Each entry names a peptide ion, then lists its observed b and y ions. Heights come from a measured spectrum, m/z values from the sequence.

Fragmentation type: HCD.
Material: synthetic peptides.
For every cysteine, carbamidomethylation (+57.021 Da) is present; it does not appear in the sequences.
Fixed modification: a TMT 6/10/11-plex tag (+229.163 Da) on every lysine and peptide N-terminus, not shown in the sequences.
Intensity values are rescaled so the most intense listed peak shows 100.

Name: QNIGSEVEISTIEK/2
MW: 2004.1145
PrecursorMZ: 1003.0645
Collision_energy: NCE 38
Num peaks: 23
358.229 83 b1
376.276 85 y1
472.272 100 b2
505.318 46 y2
585.356 35 b3
618.402 19 y3
642.377 19 b4
719.450 16 y4
729.409 14 b5
806.482 28 y5
858.452 32 b6
919.566 12 y6
957.520 15 b7
1048.609 8 y7
1086.563 24 b8
1147.677 4 y8
1199.647 8 b9
1276.720 2 y9
1286.679 4 b10
1363.752 1 y10
1387.727 2 b11
1420.773 5 y11
1647.900 1 y13

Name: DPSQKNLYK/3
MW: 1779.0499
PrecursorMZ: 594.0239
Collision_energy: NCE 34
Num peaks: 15
345.197 73 b1
376.276 14 y1
507.803 7 b5++
529.282 2 b3
539.339 15 y2
562.366 7 y5++
564.824 15 b6++
621.366 14 b7++
626.395 4 y6++
652.423 5 y3
657.341 3 b4
669.911 4 y7++
702.898 8 b8++
718.437 100 y8++
766.466 7 y4

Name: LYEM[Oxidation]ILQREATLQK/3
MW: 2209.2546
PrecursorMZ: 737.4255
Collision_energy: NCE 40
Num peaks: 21
309.213 2 y3++
343.254 100 b1
376.276 94 y1
504.334 63 y2
506.318 49 b2
537.827 9 y7++
601.856 11 y8++
617.418 41 y3
635.360 77 b3
658.398 18 y9++
714.940 23 y10++
782.396 27 b4
788.458 4 y11++
789.503 42 y5
918.546 42 y6
1008.564 9 b6
1074.647 7 y7
1136.622 3 b7
1202.705 6 y8
1315.790 10 y9
1834.993 18 b13

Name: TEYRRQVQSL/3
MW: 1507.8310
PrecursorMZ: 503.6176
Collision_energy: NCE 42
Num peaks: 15
132.102 35 y1
219.134 26 y2
331.218 23 b1
390.216 7 b4++
446.261 10 y4
460.260 100 b2
468.267 31 b5++
525.296 38 y8++
532.296 3 b6++
574.320 11 y5
581.830 39 b7++
589.817 4 y9++
645.859 4 b8++
730.421 4 y6
779.425 2 b4

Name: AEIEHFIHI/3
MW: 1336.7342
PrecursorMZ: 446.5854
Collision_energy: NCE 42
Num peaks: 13
132.102 7 y1
269.161 34 y2
301.207 30 b1
333.690 1 y5++
398.211 13 y6++
405.221 53 b5++
430.250 100 b2
478.756 2 b6++
529.313 2 y4
543.334 31 b3
672.377 94 b4
809.435 13 b5
956.504 2 b6

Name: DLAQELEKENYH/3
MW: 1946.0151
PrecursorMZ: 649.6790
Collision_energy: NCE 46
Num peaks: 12
156.077 100 y1
319.140 6 y2
345.197 54 b1
458.281 41 b2
529.318 44 b3
657.377 22 b4
693.406 4 b8++
757.927 2 b9++
786.419 18 b5
814.948 2 b10++
899.504 4 b6
1028.546 5 b7

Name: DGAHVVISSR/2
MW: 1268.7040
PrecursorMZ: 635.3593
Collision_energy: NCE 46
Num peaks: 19
175.119 48 y1
262.151 11 y2
345.197 27 b1
349.183 15 y3
355.195 35 b5++
402.219 21 b2
404.729 5 b6++
462.267 11 y4
463.264 1 y9++
473.256 100 b3
561.336 15 y5
610.315 93 b4
660.404 13 y6
709.383 24 b5
797.463 7 y7
808.451 8 b6
868.500 3 y8
921.536 1 b7
925.521 29 y9

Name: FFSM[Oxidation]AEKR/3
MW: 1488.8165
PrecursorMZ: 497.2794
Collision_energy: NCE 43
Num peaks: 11
175.119 92 y1
266.692 100 y2++
331.213 7 y3++
366.732 25 y4++
377.239 93 b1
524.307 61 b2
532.377 9 y2
611.339 55 b3
732.457 6 y4
758.374 6 b4
1113.592 18 y7

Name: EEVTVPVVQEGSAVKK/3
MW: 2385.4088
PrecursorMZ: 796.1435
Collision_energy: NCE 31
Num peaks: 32
359.213 7 b1
367.270 4 y2++
376.276 26 y1
416.805 4 y3++
452.323 6 y4++
488.255 12 b2
495.839 7 y5++
524.350 21 y6++
587.324 9 b3
588.871 7 y7++
652.901 15 y8++
688.371 20 b4
702.435 10 y9++
733.534 14 y2
787.440 100 b5
800.495 56 y11++
832.602 8 y3
850.030 7 y12++
884.493 6 b6
900.553 14 y13++
903.639 7 y4
950.088 14 y14++
983.561 16 b7
1006.077 8 b15++
1014.609 11 y15++
1047.693 16 y6
1082.630 14 b8
1176.735 12 y7
1304.794 7 y8
1339.731 6 b10
1403.862 3 y9
1599.983 6 y11

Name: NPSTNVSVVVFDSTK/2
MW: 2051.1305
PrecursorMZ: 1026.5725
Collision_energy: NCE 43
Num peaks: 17
344.213 100 b1
376.276 35 y1
441.266 9 b2
477.323 18 y2
528.298 20 b3
564.355 62 y3
629.346 11 b4
679.382 13 y4
743.389 31 b5
826.451 24 y5
842.457 17 b6
925.519 11 y6
929.489 18 b7
1024.588 9 y7
1028.557 7 b8
1123.656 6 y8
1210.688 6 y9

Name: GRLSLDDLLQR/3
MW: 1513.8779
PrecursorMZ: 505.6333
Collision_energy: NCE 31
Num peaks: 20
175.119 22 y1
222.150 4 b2++
303.178 4 y2
322.208 1 b4++
378.750 1 b5++
416.262 9 y3
436.264 43 b6++
493.777 100 b7++
529.346 37 y4
550.319 35 b8++
606.861 31 b9++
644.373 29 y5
670.890 21 b10++
759.400 18 y6
872.484 4 y7
959.516 3 y8
986.547 1 b7
1072.600 1 y9
1099.631 3 b8
1212.715 3 b9

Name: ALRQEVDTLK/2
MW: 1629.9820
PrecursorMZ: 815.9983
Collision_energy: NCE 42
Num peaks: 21
301.207 80 b1
376.276 100 y1
414.291 41 b2
463.785 2 b6++
489.360 22 y2
521.298 18 b7++
570.393 37 b3
571.822 3 b8++
590.407 67 y3
609.356 3 y8++
665.898 4 y9++
698.451 6 b4
705.434 15 y4
804.503 9 y5
827.494 30 b5
926.562 8 b6
933.545 5 y6
1041.589 96 b7
1061.604 7 y7
1142.637 6 b8
1255.721 5 b9

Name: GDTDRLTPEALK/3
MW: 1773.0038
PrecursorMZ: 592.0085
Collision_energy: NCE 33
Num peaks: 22
287.192 4 b1
376.276 41 y1
387.701 60 b5++
393.750 55 y5++
402.219 55 b2
444.243 8 b6++
489.360 25 y2
494.767 33 b7++
503.266 7 b3
560.397 56 y3
578.866 100 y8++
607.814 59 b9++
618.293 51 b4
636.380 3 y9++
643.333 12 b10++
686.904 63 y10++
689.440 12 y4
699.875 14 b11++
744.417 3 y11++
786.492 63 y5
887.540 10 y6
1000.624 7 y7

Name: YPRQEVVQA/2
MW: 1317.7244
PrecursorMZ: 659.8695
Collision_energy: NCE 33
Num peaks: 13
218.114 22 y2
317.182 7 y3
387.727 4 b4++
393.234 35 b1
452.248 32 b5++
501.782 25 b6++
551.316 48 b7++
615.346 100 b8++
646.387 3 b3
903.489 4 b5
926.505 19 y8
1002.557 5 b6
1101.625 10 b7